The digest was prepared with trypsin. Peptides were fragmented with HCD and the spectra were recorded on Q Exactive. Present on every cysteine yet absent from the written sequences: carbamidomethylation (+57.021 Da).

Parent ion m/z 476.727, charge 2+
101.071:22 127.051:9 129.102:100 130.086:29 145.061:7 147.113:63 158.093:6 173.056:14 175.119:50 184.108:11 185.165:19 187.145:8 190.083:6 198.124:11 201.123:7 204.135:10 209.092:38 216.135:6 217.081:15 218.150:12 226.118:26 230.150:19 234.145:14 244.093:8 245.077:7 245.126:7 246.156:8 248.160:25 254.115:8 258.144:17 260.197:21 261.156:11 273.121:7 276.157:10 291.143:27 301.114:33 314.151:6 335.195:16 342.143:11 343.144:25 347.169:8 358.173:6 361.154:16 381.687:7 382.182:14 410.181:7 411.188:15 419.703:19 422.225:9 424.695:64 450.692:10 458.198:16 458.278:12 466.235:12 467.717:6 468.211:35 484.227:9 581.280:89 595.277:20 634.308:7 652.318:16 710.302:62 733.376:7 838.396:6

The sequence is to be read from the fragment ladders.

The precursor is at m/z 476.727, its charge is 2+, and its neutral mass is 951.439 Da.

For the y series, read from the C-terminus and start from water plus a proton (19.018):
y1 147.113: +128.095 = K
y2 248.160: +101.047 = T
y3 335.195: +87.035 = S
y4 466.235: +131.040 = M
y5 595.277: +129.042 = E
y6 710.302: +115.025 = D
y7 838.396: +128.094 = K
From the final y ion to the full peptide (MH+): 114.05 = N

It matches NKDEMSTK, which is 951.433 Da by calculation.

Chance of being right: 99%
What each peak is:
* 129.10 = y1-H2O
* 147.11 = y1
* 710.30 = y6
* 468.21 = p-NH3^2
* 301.11 = b5-NH3^2
* 130.09 = y1-NH3
* 226.12 = b2-NH3
* 248.16 = y2
* 595.28 = y5
* 230.15 = y2-H2O
* 419.70 = y7^2
* 335.20 = y3
* 411.19 = y7-NH3^2
* 466.24 = y4
* 838.40 = y7
* 358.17 = b3
* 467.72 = p-H2O^2